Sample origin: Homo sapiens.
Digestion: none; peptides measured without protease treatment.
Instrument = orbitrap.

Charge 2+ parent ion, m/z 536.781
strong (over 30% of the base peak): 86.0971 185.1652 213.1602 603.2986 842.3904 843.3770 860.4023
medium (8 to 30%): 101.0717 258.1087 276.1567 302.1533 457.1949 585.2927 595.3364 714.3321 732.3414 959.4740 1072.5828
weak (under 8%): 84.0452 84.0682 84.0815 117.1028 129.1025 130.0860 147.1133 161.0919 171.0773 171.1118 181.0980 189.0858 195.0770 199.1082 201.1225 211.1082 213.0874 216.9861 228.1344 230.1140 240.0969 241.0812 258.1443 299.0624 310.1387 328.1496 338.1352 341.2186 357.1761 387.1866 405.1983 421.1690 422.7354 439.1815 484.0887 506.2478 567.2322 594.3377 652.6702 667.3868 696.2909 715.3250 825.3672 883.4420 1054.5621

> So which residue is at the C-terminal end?
K (lysine).

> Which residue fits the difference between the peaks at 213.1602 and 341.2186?
The spacing comes out at 128.0584. That corresponds to glutamine (Q), residue mass 128.0586.

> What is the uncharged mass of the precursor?
It is 1071.547 Da, since (m/z − 1.00728) × 2 gives that value.

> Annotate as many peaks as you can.
y(1) +K (147.1133); y(2) +E (276.1567); y(3) +E (405.1983); y(4) +T (506.2478); y(5) +P (603.2986); y(5)(2+) (302.1533); y(6) +E (732.3414); y(7) +Q (860.4023); y(8) +V (959.4740); b(2) +IV (213.1602); b(3) +Q (341.2186); y(1)-H2O (129.1025); y(1)-NH3 (130.0860); y(2)-H2O (258.1443); y(3)-H2O (387.1866); y(5)-H2O (585.2927); y(6)-H2O (714.3321); y(7)-H2O (842.3904); y(7)-NH3 (843.3770); a(2) (185.1652); int PT-CO (171.1118); int PT-H2O (181.0980); int PT (199.1082); int VQ (228.1344); int QE-CO (230.1140); int QE-H2O (240.0969); int QE (258.1087); int EPT-H2O (310.1387); int EPT (328.1496); int VQE (357.1761); int EPTE (457.1949); imm(E-H2O) (84.0452); imm(K-NH3) (84.0815); imm(L/I) (86.0971); imm(Q) (101.0717)

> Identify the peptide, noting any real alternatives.
IVQEPTEEK
Reliability: secure

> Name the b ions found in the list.
b2 and b3.

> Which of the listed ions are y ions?
y1, y2, y3, y4, y5, y6, y7 and y8.

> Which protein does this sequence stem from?
P antigen family member 2 (PAGE2, Q7Z2X7), residues 28 to 36; number of other genes with the same peptide: 1.

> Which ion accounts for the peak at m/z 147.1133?
That peak, m/z 147.1133, is y(1): the last residue (K), charge 1+.